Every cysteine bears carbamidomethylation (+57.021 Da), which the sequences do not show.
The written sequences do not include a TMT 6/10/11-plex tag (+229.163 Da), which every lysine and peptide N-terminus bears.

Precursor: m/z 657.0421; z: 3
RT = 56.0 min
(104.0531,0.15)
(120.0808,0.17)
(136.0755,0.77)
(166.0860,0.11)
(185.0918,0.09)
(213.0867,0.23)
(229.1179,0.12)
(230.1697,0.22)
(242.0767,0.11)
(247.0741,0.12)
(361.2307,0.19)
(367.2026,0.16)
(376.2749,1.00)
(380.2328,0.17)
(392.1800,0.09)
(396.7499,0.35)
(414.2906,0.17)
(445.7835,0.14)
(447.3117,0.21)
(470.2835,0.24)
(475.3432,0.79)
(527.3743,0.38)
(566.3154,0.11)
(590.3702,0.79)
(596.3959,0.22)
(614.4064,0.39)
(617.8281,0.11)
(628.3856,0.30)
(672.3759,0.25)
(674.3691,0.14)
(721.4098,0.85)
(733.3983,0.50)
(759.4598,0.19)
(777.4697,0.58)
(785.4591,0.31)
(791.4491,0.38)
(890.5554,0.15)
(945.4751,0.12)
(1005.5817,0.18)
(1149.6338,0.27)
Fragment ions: 104.0531 Imm-M, 136.0755 Imm-Y, 229.1179 LD internal, 230.1697 intact tag, 247.0741 MD internal, 376.2749 y1, 392.1800 YLD internal, 414.2906 b2, 475.3432 y2, 527.3743 b3, 590.3702 y3, 596.3959 b4-H2O, 614.4064 b4, 721.4098 y4, 759.4598 b5-H2O, 777.4697 b5, 890.5554 b6, 1005.5817 b7, 1149.6338 b9
Matches:
  ALISYLDSGVMDVK | very strong, 99%
PTMs: only the fixed ones | Molecular formula: C83[13C]8H151N17[15N]2O26S | Calculated mass: 1968.1007 Da | Error: +1.9 ppm | Matched intensity: 63% | Cleavages seen: 11 of 13 | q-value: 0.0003 | Organism: Oceanidesulfovibrio marinus
Likely also present: ELAELLEPDPGSGLFR (3+, m/z 658.03): 672.3759 b4, 733.3983 y7, 785.4591 b5, 945.4751 y9

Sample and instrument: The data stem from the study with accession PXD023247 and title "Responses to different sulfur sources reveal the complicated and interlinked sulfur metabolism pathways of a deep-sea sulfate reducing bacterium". Taxonomy: Oceanidesulfovibrio marinus. Experimental condition: run type: fraction series; strain: CS1; material: cells. Protein cleavage by trypsin. Measured on Q Exactive Plus (HCD).